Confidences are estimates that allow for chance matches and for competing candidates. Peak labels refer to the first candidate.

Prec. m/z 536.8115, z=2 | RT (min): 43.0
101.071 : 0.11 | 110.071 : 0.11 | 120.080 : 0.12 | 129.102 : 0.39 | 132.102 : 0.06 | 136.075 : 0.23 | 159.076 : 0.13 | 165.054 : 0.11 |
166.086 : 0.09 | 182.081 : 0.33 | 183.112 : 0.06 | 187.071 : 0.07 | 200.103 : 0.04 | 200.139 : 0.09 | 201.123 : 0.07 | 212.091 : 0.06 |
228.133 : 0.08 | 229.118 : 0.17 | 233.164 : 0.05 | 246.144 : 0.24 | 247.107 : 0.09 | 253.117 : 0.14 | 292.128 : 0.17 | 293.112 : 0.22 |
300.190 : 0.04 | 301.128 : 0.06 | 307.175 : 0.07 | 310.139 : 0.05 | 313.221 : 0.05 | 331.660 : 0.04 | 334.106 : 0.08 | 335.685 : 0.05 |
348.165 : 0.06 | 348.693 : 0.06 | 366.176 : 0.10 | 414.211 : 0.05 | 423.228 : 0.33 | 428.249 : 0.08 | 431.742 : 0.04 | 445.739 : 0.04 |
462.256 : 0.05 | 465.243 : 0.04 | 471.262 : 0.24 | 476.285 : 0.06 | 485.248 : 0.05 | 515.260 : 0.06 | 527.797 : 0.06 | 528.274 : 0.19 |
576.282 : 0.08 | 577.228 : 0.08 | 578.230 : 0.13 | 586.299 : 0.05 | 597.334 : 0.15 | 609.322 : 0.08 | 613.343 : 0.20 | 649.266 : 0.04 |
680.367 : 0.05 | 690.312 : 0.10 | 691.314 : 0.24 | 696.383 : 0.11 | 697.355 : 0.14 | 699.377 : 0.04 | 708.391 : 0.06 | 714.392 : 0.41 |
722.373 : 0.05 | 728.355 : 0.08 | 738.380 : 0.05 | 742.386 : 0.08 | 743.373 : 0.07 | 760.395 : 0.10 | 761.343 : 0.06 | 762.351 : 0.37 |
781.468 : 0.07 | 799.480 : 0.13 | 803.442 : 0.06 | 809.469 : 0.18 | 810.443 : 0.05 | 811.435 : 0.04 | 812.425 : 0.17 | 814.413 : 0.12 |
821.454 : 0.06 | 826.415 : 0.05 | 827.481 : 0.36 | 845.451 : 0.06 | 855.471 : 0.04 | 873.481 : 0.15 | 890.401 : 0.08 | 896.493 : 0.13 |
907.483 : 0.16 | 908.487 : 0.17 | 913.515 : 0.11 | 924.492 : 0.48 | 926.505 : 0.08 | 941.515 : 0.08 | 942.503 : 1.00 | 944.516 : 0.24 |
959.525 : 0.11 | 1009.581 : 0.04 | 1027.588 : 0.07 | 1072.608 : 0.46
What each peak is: 132.102 is y1, 246.144 is y2, 597.334 is y5, 760.395 is y6, 873.481 is y7, 944.516 is y8, 200.139 is b2, 313.221 is b3, 476.285 is b4, 613.343 is b5, 307.175 is b5^2, 714.392 is b6, 827.481 is b7, 941.515 is b8, 471.262 is b8^2, 228.133 is y2-H2O, 229.118 is y2-NH3, 742.386 is y6-H2O, 743.373 is y6-NH3, 855.471 is y7-H2O, 926.505 is y8-H2O, 183.112 is b2-NH3, 696.383 is b6-H2O, 348.693 is b6-H2O^2, 809.469 is b7-H2O, 810.443 is b7-NH3, 924.492 is b8-NH3, 462.256 is b8-H2O^2, 799.480 is a7, 1072.608 is prec, 414.211 is internal IYH, 485.248 is internal AIYH, 515.260 is internal IYHT, 110.071 is imm. H, 136.075 is imm. Y
Proposed peptides:
1. KAIYHTLNL, near certain
Modified residues: none; Share of listed intensity explained: 40%; Cleavages seen: 8 of 8; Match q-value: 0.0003; Measured neutral mass: 1071.608 Da; Order not shown by the fragments: none
Likely also present: DAM[Oxidation]KDLAQY, charge 2, m/z 535.74; its peaks: 182.081 is y1, 187.071 is b2, 310.139 is y2, 334.106 is b3, 577.228 is b5, 690.312 is b6, 761.343 is b7

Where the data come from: Proteolytic digestion was not part of the sample preparation. The instrument used was Orbitrap Fusion Lumos.